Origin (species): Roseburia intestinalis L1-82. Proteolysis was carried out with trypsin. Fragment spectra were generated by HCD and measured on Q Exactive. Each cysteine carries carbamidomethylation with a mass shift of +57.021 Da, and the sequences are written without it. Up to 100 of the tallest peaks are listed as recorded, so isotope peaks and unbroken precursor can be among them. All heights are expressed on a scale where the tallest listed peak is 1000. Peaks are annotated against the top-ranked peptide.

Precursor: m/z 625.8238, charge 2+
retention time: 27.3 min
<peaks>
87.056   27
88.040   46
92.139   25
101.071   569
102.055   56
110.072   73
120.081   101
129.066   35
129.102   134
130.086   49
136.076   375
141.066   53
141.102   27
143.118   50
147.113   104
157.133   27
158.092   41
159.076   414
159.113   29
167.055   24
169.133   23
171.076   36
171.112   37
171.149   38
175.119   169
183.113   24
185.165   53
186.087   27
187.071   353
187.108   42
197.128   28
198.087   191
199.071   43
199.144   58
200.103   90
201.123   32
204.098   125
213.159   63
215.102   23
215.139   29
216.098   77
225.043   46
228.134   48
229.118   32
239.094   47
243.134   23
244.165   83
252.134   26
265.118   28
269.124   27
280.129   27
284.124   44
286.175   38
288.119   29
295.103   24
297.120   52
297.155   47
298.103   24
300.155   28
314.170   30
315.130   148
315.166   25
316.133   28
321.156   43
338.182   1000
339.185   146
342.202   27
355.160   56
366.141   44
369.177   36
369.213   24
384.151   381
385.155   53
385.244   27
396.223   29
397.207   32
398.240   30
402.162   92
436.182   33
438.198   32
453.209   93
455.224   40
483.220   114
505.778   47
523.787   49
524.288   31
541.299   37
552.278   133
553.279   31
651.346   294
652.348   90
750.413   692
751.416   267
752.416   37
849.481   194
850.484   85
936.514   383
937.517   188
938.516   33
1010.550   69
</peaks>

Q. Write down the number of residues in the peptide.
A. 11 amino acid residues.

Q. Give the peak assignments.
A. {"175.119": "y_1 +R", "338.182": "y_2 +Y", "453.209": "y_3 +D", "552.278": "y_4 +V", "651.346": "y_5 +V", "750.413": "y_6 +V", "849.481": "y_7 +V", "936.514": "y_8 +S", "187.071": "b_2 +DA", "315.130": "b_3 +Q", "402.162": "b_4 +S", "158.092": "y_1-NH3", "321.156": "y_2-NH3", "436.182": "y_3-NH3", "523.787": "y_9-H2O++", "297.120": "b_3-H2O", "298.103": "b_3-NH3", "384.151": "b_4-H2O", "483.220": "b_5-H2O", "88.040": "a_1", "159.076": "a_2", "159.113": "int SV-CO", "171.149": "int VV-CO", "187.108": "int SV", "198.087": "int QS-H2O", "199.144": "int VV", "200.103": "int AQ", "215.102": "int VD", "216.098": "int QS", "286.175": "int SVV", "297.155": "int QSV-H2O", "314.170": "int VVD", "315.166": "int QSV", "385.244": "int SVVV", "101.071": "imm(Q)", "136.076": "imm(Y)", "316.133": "b_3 13C", "339.185": "y_2 13C", "385.155": "b_4-H2O 13C", "524.288": "y_9-H2O++ 13C", "553.279": "y_4 13C", "652.348": "y_5 13C", "751.416": "y_6 13C", "752.416": "y_6 13C2", "850.484": "y_7 13C", "937.517": "y_8 13C", "938.516": "y_8 13C2"}

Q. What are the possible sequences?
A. DAQSVVVVDYR
Conf.: almost certain, 99%

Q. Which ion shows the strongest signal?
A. What appears at m/z 338.182 is y_2, namely the last 2 residues (YR), charge 1+.

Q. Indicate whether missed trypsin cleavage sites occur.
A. Zero missed sites.